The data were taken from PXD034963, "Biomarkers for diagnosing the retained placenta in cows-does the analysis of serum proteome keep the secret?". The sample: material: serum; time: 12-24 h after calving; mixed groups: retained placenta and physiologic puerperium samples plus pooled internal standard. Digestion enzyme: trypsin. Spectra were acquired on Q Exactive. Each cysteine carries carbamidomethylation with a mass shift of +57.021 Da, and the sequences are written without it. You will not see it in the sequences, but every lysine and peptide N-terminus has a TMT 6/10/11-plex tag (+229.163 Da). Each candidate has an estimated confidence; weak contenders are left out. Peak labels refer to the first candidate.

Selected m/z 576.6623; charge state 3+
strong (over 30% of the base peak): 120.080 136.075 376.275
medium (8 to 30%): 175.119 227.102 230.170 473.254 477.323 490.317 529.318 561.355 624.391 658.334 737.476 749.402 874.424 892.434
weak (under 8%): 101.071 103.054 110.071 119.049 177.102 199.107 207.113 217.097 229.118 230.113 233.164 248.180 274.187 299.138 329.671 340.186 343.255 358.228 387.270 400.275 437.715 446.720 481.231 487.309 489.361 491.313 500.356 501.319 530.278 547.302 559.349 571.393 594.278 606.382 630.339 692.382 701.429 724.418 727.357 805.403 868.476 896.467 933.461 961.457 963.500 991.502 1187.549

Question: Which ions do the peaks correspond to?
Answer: 376.275 (y1 +K); 477.323 (y2 +T); 624.391 (y3 +F); 737.476 (y4 +L); 358.228 (b1 +Q); 473.254 (b2 +D); 530.278 (b3 +G); 658.334 (b4 +Q); 805.403 (b5 +F); 892.434 (b6 +S); 991.502 (b7 +V); 606.382 (y3-H2O); 874.424 (b6-H2O); 630.339 (a4); 101.071 (imm Q); 120.080 (imm F); 230.170 (cleaved tag)

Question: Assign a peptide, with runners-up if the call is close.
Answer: QDGQFSVLFTK (prob. 99%)

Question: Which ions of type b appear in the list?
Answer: b1, b2, b3, b4, b5, b6 and b7.

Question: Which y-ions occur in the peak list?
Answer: y1, y2, y3 and y4.

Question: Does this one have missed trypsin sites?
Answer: No missed sites.